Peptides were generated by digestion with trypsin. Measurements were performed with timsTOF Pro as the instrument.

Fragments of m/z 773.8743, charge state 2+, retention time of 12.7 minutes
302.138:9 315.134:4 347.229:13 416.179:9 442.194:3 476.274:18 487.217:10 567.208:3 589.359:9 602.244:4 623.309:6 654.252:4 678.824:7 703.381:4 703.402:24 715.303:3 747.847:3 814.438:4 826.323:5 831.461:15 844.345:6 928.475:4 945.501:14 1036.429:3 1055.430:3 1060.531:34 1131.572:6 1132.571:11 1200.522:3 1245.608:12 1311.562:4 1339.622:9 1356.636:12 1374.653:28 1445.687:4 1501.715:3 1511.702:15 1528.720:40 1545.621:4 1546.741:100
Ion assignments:
y3: 347.229
y4: 476.274
y5: 589.359
y6: 703.402
y7: 831.461
y8: 945.501
y9: 1060.531
y10: 1131.572
y11: 1245.608
y11++: 623.309
y12: 1374.653
y13: 1445.687
b3: 302.138
b4: 416.179
b5: 487.217
b6: 602.244
b8: 844.345
b11: 1200.522
y7-NH3: 814.438
y8-NH3: 928.475
y12-H2O: 1356.636
y12-H2O++: 678.824
parent: 1546.741
Putative peptide: TAENADNQNLESIK, probability 0.99
PTMs: none; Molecular formula: C62H103N19O27; Share of listed intensity explained: 74%; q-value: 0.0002; Source protein: protein-disulfide reductase (PBANKA_0820200, A0A509AL09); Protein's organism: Plasmodium berghei; Order taken from the database: S12-K14